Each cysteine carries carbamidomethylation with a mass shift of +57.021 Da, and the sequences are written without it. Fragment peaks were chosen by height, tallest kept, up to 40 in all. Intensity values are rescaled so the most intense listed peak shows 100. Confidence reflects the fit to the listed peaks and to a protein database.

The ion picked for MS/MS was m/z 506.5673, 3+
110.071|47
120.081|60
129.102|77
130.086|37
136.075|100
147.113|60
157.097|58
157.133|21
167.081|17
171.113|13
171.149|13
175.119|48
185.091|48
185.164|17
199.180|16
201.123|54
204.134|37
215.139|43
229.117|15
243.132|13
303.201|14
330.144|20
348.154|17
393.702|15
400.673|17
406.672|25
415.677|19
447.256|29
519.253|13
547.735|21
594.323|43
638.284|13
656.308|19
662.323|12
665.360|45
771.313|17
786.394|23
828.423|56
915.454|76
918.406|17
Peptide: LEDLEFDHEQSR
Confidence: high
Mods: none; Formula: C64H96N18O25; Calculated monoisotopic mass: 1516.6794 Da; Error: +0.4 ppm; Share of listed intensity explained: 21%; Backbone bonds with an ion: 5 of 11; Protein match: Protein bicaudal D homolog 1 (Bicd1, Q8BR07); Taxon: Mus musculus; Precursor neutral mass: 1516.680 Da; Order not fixed by the main ion series: L1-E2, D3-E5, F6-D7, E9-S11
Assignments: 110.071 [H immonium], 120.081 [F immonium], 175.119 [y1], 215.139 [a2], 243.132 [b2], 519.253 [y4], 638.284 [y10++], 656.308 [y5], 918.406 [y7]

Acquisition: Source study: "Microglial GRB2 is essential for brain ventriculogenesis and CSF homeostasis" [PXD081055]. Species sampled: Mus musculus. The study asks how loss of the adaptor protein GRB2 in microglia affects brain development and cerebrospinal fluid homeostasis. Whole brains from control (Grb2 fl/fl) mice and hydrocephalic mice with microglia-specific Grb2 deletion (Cx3cr1-Cre Grb2 fl/fl) were compared by label-free proteomics. Experimental condition: material: whole brain; genotype: microglia-specific Grb2 knockout (Cx3cr1-Cre Grb2 fl/fl); health: hydrocephalus. The digestion used trypsin. Note that the data were acquired on Q Exactive Plus with HCD fragmentation.